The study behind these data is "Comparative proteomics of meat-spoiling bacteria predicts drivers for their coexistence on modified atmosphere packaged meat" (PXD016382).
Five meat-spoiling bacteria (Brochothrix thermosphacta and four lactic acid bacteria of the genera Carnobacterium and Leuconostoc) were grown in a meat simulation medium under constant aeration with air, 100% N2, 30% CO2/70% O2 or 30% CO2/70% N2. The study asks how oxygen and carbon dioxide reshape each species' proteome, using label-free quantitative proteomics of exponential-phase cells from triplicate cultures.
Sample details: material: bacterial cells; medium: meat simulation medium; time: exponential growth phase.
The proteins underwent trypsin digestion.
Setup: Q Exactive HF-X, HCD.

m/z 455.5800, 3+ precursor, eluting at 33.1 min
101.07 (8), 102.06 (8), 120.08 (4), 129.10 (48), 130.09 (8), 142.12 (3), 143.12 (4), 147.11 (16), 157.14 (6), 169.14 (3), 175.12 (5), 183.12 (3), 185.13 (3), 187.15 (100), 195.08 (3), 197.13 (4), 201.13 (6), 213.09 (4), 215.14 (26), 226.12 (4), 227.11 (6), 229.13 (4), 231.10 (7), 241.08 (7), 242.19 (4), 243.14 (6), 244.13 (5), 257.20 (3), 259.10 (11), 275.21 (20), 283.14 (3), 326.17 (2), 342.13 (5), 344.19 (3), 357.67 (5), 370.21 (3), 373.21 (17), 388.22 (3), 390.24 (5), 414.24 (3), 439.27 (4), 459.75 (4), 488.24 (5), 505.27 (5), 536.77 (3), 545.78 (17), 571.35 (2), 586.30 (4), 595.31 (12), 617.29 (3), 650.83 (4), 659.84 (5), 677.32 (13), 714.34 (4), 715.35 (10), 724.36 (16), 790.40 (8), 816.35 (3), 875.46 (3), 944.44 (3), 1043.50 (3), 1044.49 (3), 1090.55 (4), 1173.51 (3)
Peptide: unknown
Measured neutral mass: 1363.718 Da